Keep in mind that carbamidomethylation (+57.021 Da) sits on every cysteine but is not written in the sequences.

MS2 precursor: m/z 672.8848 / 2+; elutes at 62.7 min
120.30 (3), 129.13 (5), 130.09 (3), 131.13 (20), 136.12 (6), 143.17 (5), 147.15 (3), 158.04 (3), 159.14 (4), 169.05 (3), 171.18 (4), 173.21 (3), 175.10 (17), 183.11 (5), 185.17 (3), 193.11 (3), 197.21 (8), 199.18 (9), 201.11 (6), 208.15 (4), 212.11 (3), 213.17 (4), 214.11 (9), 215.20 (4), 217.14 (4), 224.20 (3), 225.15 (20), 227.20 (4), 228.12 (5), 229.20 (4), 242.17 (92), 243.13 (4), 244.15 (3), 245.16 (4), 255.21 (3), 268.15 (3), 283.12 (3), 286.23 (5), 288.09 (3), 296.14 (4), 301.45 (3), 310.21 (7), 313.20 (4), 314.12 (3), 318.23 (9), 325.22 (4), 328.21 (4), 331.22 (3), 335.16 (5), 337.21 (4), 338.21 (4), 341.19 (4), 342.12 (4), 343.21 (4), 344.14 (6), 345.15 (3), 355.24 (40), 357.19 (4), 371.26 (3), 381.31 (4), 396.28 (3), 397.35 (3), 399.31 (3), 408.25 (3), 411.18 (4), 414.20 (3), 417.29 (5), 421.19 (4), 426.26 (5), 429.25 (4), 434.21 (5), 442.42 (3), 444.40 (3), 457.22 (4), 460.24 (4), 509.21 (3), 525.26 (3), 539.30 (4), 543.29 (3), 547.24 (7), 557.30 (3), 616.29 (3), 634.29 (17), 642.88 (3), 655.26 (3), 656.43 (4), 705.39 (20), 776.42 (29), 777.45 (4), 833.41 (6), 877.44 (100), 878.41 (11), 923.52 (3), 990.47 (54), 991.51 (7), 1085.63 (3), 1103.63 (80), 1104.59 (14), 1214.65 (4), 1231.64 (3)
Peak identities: [(158.04, "y1-NH3"), (175.10, "y1"), (214.11, "a2"), (224.20, "b2-H2O"), (225.15, "b2-NH3"), (242.17, "b2"), (318.23, "y2-NH3"), (335.16, "y2"), (337.21, "b3-H2O"), (338.21, "b3-NH3"), (355.24, "b3"), (434.21, "y3"), (547.24, "y4"), (634.29, "y5"), (705.39, "y6"), (776.42, "y7"), (777.45, "y7 13C"), (877.44, "y8"), (878.41, "y8 13C"), (990.47, "y9"), (991.51, "y9 13C"), (1085.63, "y10-H2O"), (1103.63, "y10"), (1104.59, "y10 13C"), (1214.65, "y11-NH3"), (1231.64, "y11")]
Potential peptides:
* IQLITAASLVCR 0.99
PTMs: only the fixed ones | Calculated monoisotopic mass: 1343.7595 Da | Precursor mass error: -3.3 ppm | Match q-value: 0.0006 | Residues whose order the peaks leave open: none

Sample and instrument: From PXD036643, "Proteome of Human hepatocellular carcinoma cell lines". Material from Homo sapiens was analysed. Cells lysed in T-PER with sonication, FASP trypsin digestion, high-pH reversed-phase tip fractionation into six fractions; nanoLC C18 80-min gradient on Orbitrap Fusion Lumos, DDA with HCD and ion-trap MS2. The proteins had been digested by trypsin. The method of fragmentation was HCD. Fragment m/z values are accurate only to about 0.5.